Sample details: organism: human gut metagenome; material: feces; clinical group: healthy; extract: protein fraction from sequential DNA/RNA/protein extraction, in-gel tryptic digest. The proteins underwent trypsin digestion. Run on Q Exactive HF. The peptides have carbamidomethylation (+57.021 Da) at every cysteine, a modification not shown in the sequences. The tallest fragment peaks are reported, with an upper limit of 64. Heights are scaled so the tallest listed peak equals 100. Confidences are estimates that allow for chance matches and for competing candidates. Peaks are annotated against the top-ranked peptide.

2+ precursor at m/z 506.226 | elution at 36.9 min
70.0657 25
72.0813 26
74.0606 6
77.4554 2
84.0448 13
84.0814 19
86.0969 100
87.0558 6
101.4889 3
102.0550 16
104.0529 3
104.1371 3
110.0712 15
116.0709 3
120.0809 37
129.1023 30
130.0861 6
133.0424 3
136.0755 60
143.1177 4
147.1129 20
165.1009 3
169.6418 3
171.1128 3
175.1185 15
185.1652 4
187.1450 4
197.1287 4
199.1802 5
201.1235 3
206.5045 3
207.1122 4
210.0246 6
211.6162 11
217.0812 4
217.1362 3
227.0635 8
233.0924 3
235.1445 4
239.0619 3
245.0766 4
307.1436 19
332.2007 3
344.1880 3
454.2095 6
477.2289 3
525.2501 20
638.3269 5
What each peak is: 147.1129 -> y1, 307.1436 -> y2, 454.2095 -> y3, 525.2501 -> y4, 638.3269 -> y5, 245.0766 -> b2, 129.1023 -> y1-H2O, 130.0861 -> y1-NH3, 227.0635 -> b2-H2O, 102.0550 -> a1, 217.0812 -> a2, 84.0448 -> imm E-H2O, 84.0814 -> imm K-NH3, 86.0969 -> imm L/I, 120.0809 -> imm F, 133.0424 -> imm C(cam)
Interpretation: EDEIAFCK
Estimated confidence: almost certain
PTMs: only the fixed ones; Chemical formula: C43H66N10O16S; Calculated monoisotopic mass: 1010.4379 Da; Backbone bonds with an ion: 6 of 7; Order not shown by the fragments: E1-D2